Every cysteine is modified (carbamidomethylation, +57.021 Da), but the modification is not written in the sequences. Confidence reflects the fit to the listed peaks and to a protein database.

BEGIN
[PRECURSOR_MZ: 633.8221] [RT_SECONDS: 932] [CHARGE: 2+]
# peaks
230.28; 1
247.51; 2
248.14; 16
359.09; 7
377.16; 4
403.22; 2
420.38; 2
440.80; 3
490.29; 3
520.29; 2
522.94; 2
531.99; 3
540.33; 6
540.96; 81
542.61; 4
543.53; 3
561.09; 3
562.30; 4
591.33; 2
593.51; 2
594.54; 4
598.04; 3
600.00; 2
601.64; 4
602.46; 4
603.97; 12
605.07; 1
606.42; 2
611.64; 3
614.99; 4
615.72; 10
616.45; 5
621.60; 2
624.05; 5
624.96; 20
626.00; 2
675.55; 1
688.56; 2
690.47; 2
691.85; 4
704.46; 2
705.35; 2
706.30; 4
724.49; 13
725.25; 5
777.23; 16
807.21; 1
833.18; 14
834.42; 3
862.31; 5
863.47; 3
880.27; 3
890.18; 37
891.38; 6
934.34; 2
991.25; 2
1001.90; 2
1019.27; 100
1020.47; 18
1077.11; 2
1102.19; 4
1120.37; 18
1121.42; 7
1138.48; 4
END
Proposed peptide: ADAERYAIETK
Assignment confidence: almost certain
Calculated monoisotopic mass: 1265.6252 Da | Mass error: +3.5 ppm | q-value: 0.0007 | From protein: Flotillin (C8U37_10422, A0A2T5INH4) | Residues: 325-335
Peak assignments:
- 1019.27: b9
- 540.96: y9^2
- 890.18: b8
- 624.96: p-18^2
- 1020.47: b9 13C
- 1120.37: b10
- 248.14: y2
- 777.23: b7
- 724.49: y6
- 1121.42: b10 13C
- 377.16: y3
- 440.80: y7^2
- 490.29: y4
- 880.27: y7

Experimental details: Organism(s): Trichococcus patagoniensis. Conditions of this sample: strain: DSM 18806T; material: cells; treatment: growth at 0 °C; extract: French press lysate, in-gel tryptic digest; fraction: gel slice b. Proteolysis was carried out with trypsin. Fragmentation: CID; instrument: LTQ Orbitrap. Low-resolution MS/MS; allow 0.5 m/z on fragment masses.